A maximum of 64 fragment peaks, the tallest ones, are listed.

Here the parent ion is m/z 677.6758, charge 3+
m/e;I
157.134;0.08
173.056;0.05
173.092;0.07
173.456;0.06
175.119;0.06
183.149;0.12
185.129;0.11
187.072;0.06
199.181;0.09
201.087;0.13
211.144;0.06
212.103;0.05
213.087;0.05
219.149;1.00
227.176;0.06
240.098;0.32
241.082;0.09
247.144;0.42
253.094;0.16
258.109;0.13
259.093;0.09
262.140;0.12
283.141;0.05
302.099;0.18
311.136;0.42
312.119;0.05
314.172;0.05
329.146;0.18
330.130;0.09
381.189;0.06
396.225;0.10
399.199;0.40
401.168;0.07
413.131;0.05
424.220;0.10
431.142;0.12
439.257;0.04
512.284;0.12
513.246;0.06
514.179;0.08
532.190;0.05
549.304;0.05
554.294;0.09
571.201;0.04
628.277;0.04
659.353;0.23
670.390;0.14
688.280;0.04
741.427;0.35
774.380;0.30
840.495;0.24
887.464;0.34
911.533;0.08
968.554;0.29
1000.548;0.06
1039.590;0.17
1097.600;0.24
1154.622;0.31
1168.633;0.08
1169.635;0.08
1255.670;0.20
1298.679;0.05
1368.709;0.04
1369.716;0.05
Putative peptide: FVVN(deam)GEETGPILDFIHDK
Conf.: fairly high
Modified residues: deamidation on N4
Error: +2.9 ppm
Matched intensity: 56%
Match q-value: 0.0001
From protein: Signal peptidase I (lepB, D5RBX7)
Residues: 232-249
Protein's organism: Fusobacterium nucleatum
Matched peaks: int. N(deam)G 173.056, int. PI-CO 183.149, int. GE 187.072, int. IL-CO 199.181, int. PI 211.144, a2 219.149, int. IL 227.176, int. EE-H2O 241.082, b2 247.144, int. HD 253.094, int. EE 259.093, y2 262.140, int. N(deam)GE 302.099, int. VVN(deam) 314.172, y3-H2O 381.189, y3 399.199, int. VN(deam)GE 401.168, int. N(deam)GEE 431.142, int. PILD 439.257, y4 512.284, int. DFIH 513.246, y9^2+ 549.304, y5 659.353, y6 774.380, y7 887.464, y8 1000.548, y9 1097.600, y10 1154.622, y11 1255.670

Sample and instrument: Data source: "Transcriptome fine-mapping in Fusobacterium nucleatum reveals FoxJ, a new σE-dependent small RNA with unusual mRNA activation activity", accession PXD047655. Sampled organism(s): Fusobacterium nucleatum subsp. nucleatum ATCC 23726. Conditions of this sample: strain: ATCC 23726; material: cells; genome: NZ_CP028109.1. The peptides come from proteins digested with trypsin. Spectra from Orbitrap Fusion, fragmentation method HCD.